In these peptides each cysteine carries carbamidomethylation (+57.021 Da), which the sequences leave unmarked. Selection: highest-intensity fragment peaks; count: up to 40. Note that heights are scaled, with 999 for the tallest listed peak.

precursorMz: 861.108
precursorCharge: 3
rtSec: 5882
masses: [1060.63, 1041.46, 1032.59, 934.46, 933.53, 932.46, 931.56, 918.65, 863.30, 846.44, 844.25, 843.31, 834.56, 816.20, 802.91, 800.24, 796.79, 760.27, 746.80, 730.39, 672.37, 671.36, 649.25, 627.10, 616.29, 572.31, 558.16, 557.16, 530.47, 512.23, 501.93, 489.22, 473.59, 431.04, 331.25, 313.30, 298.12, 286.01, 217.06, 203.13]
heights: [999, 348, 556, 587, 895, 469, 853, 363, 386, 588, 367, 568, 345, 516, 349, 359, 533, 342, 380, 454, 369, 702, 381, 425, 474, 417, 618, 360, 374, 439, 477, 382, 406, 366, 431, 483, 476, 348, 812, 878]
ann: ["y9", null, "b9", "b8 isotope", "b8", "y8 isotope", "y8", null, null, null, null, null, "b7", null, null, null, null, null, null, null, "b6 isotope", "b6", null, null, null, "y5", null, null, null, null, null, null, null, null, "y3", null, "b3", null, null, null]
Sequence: SPLIFLYVVDTCLEEDDLQALK [99%]
Molecular formula: C117H185N25O38S
Calculated monoisotopic mass: 2580.3033 Da
Bonds covered: 9 of 21
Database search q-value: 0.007
Organism: Mus musculus
Neutral mass: 2580.302 Da
Order not fixed by the main ion series: S1-L3, I4-L6, D10-L13, E15-D17, L18-Q19, A20-K22

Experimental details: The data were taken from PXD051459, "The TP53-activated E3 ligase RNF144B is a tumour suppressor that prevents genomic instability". The sample comes from Mus musculus. Sample conditions: material: oncogene-expressing (E1A, HRas G12V) mouse embryonic fibroblasts; genotype: control shRNA (Renilla); medium: DMEM with 10% FBS. Protease: trypsin. Acquisition: HCD on Orbitrap Eclipse. Fragment tolerance: 0.5 m/z.